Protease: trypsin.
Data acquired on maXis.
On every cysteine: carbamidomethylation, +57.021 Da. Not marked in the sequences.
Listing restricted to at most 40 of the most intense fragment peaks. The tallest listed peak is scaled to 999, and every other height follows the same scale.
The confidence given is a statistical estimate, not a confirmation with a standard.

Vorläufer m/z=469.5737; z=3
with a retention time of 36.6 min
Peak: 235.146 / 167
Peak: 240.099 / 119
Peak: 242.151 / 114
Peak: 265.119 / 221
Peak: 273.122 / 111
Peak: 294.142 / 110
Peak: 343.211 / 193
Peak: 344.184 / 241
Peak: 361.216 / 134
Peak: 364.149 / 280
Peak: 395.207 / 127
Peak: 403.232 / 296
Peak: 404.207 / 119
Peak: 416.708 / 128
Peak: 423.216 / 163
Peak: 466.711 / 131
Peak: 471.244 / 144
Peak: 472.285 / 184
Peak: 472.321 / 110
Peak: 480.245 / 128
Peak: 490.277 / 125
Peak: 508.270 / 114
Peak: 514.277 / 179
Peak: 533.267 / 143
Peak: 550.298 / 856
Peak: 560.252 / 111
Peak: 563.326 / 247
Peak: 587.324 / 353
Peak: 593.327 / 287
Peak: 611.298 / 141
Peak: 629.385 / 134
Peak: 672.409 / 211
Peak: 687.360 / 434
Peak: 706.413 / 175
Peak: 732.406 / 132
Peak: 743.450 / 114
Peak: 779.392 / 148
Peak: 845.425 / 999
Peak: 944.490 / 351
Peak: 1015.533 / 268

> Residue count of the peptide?
Peptide length = 12 residues.

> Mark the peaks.
403.232 y3, 550.298 y4, 687.360 y5, 344.184 y5++, 845.425 y7, 423.216 y7++, 944.490 y8, 1015.533 y9, 508.270 y9++, 273.122 y2-NH3, 533.267 y4-NH3, 235.146 a2, 364.149 internal YEA, 395.207 internal VGTH

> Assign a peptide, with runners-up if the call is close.
  VYEAVGTHFLDR - 0.99

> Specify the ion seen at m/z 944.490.
The peak at m/z 944.490 belongs to y8, i.e. the last 8 residues (VGTHFLDR), charge 1+.